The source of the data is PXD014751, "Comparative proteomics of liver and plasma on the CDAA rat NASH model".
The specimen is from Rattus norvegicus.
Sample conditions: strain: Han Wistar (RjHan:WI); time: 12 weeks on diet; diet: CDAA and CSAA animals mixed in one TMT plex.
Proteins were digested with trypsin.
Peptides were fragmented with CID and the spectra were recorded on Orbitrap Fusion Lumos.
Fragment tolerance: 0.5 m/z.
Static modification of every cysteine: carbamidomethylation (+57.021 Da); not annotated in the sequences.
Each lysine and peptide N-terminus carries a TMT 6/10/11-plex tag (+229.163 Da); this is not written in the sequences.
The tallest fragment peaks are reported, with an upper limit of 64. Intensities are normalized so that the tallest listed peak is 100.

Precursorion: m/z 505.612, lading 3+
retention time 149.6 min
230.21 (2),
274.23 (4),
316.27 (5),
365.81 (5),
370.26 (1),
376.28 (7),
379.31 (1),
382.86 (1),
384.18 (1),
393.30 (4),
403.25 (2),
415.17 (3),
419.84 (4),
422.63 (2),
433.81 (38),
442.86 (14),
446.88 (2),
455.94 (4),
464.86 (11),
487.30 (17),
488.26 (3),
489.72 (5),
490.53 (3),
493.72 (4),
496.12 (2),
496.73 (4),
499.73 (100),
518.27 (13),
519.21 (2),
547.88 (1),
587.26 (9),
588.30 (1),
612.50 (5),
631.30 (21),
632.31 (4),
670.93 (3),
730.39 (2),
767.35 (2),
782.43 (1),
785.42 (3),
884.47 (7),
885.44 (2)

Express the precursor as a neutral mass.
1513.814 Da, calculated as (m/z − 1.00728) × 3.

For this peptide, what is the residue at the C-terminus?
That is arginine (R).

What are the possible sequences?
DLEPTVIDEVR
ID confidence: 99%
Alternative assignments: -

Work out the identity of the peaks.
b6-H2O^2+ at 433.81 | y5 at 631.30 | b6^2+ at 442.86 | y4 at 518.27 | y8^2+ at 464.86 | b3 at 587.26 | b6 at 884.47 | y6^2+ at 365.81 | b9-H2O^2+ at 612.50 | y5^2+ at 316.27 | y5 isotope at 632.31 | b5^2+ at 393.30 | y2 at 274.23 | b5 at 785.42 | b10^2+ at 670.93 | y4 isotope at 519.21 | y3 at 403.25 | b6 isotope at 885.44 | y6 at 730.39 | b3 isotope at 588.30

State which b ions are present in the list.
b3, b5, b6 and b10.

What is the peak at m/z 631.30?
m/z 631.30 is identified as y5, representing the last 5 residues (IDEVR), charge 1+.

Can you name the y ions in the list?
y2, y3, y4, y5, y6 and y8.